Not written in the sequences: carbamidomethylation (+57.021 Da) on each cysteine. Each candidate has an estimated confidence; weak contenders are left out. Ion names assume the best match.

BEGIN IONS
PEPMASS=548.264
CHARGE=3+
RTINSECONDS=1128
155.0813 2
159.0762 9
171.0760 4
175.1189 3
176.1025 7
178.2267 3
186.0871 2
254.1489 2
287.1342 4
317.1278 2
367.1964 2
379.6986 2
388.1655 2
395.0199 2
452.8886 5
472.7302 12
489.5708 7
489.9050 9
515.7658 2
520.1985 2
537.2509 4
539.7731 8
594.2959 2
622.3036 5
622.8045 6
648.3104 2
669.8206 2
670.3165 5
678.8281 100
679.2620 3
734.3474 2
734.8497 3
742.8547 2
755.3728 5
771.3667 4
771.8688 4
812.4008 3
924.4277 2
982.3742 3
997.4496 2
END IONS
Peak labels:
175.1189 y1
379.6986 y7 2+
472.7302 y9 2+
537.2509 y10 2+
622.3036 y12 2+
678.8281 y13 2+
452.8886 y13 3+
742.8547 y14 2+
771.3667 y15 2+
159.0762 b2
287.1342 b3
669.8206 y13-H2O 2+
670.3165 y13-NH3 2+
734.3474 y14-NH3 2+
171.0760 int(P[Oxidation]G)
186.0871 int(GQ)
622.8045 y12 2+ isotope
734.8497 y14-NH3 2+ isotope
771.8688 y15 2+ isotope
Candidates:
1. TGQP[Oxidation]GLEGERGP[Oxidation]P[Oxidation]GSR: 75%

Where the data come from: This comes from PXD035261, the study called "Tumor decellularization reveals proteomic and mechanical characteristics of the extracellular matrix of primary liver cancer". Derived from Homo sapiens. Digestion was done with trypsin. Acquired on Orbitrap Fusion Lumos with HCD.